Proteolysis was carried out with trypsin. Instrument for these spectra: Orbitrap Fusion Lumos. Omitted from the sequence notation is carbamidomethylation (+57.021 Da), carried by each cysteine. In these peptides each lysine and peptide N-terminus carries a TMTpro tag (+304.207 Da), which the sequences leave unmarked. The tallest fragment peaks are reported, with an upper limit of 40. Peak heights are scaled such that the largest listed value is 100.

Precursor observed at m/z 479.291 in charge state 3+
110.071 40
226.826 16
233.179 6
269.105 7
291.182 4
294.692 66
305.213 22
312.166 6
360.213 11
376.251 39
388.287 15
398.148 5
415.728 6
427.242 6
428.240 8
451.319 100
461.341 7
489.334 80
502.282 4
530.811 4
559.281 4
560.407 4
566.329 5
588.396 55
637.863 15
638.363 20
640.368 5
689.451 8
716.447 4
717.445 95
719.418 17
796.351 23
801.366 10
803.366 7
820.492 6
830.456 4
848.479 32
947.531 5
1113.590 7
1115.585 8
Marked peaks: 451.319 is y1 +K, 294.692 is y2++ +H, 719.418 is y3 +M, 360.213 is y3++, 947.531 is y5 +VE, 530.811 is y6++ +L, 376.251 is b1 +A, 489.334 is b2 +L, 717.445 is b4 +VE, 848.479 is b5 +M, 830.456 is y4-H2O, 415.728 is y4-H2O++, 461.341 is a2, 560.407 is a3, 689.451 is a4, 820.492 is a5, 269.105 is int MH, 398.148 is int EMH, 110.071 is H immonium, 305.213 is cleaved tag
Interpretation: ALVEMHK
Match probability: 99%
PTMs: only the fixed ones | Chemical formula: C52[13C]14H112N12[15N]4O16S | Explained intensity: 71% | Cleavages seen: 5 of 6 | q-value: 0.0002 | Precursor neutral mass: 1434.851 Da